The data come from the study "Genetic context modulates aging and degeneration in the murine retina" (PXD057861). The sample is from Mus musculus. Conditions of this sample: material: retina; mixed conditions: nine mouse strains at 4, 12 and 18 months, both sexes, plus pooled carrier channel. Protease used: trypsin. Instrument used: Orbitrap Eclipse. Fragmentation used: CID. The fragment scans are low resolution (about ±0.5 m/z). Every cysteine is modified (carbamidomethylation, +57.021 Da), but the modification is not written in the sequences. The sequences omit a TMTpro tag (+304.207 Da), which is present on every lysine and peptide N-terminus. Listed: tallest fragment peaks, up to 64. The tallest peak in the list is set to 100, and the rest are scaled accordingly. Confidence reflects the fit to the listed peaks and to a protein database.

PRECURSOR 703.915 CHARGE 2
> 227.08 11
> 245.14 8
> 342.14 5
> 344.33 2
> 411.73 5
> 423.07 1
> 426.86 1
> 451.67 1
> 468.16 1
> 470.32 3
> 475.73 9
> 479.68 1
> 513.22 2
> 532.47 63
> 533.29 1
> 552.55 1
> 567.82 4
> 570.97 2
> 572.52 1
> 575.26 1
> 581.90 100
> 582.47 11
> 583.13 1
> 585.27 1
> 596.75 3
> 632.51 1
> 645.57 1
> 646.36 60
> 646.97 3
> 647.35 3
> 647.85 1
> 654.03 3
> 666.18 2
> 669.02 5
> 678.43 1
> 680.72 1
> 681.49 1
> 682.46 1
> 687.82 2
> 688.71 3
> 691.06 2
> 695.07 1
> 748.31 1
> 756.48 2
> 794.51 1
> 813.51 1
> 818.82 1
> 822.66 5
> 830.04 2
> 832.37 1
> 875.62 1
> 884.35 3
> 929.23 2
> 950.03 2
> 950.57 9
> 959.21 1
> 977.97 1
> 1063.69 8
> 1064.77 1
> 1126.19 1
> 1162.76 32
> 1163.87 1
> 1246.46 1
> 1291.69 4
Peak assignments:
* 245.14 = y2
* 822.66 = b4
* 950.57 = b5
* 1063.69 = b6
* 1162.76 = b7
* 1291.69 = b8
* 227.08 = y2-H2O
* 1064.77 = b6 isotope
* 1163.87 = b7 isotope
Leading candidate: YQLLQLVEP [confident, 99%]
Calculated mass: 1405.8142 Da
Share of listed intensity explained: 19%
Bonds covered: 5 of 8
Observed mass: 1405.815 Da
Termini: one end was not made by the enzyme
Order taken from the database: Y1-L4